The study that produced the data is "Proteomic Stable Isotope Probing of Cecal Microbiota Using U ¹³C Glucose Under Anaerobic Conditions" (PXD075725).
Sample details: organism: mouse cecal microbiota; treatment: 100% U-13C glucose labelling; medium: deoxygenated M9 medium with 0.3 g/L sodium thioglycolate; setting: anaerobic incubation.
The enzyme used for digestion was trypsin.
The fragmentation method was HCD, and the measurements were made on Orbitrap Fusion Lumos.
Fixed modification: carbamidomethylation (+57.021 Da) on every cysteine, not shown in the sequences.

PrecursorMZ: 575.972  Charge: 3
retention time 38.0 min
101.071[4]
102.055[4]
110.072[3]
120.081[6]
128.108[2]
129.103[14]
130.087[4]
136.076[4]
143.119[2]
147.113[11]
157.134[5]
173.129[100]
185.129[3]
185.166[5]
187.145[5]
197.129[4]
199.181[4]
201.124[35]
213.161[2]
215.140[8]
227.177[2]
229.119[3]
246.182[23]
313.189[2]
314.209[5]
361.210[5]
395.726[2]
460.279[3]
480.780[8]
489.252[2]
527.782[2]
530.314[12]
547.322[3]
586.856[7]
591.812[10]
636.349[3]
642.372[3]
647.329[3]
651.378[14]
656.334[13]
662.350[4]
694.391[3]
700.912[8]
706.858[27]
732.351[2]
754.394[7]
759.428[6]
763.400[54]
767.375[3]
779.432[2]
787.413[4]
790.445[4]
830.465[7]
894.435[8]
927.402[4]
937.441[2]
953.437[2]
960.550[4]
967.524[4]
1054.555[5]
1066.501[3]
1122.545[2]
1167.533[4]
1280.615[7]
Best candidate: TVLTEGASHAGEIVDVK (confidence 99%)
Modifications: none
Calculated monoisotopic mass: 1724.8945 Da
Matched intensity: 70%
Backbone bonds with an ion: 12 of 16
Observed mass: 1724.894 Da
Stretches of unproven order: T1-V2, G6-A7, G11-I13
Explained peaks: 173.129 a2 | 763.400 y15(2+) | 201.124 b2 | 706.858 y14(2+) | 246.182 y2 | 129.103 y1-H2O | 656.334 y13(2+) | 147.113 y1 | 591.812 y12(2+) | 215.140 int LT | 754.394 y15-H2O(2+) | 830.465 y8 | 759.428 y7 | 361.210 y3 | 187.145 int LT-CO | 185.166 int VL-CO | 1054.555 y10 | 314.209 b3 | 102.055 Imm-E | 967.524 y9 | 130.087 y1-NH3 | 197.129 int LT-H2O | 647.329 y13-H2O(2+) | 110.072 Imm-H | 460.279 y4 | 527.782 y10(2+) | 213.161 int VL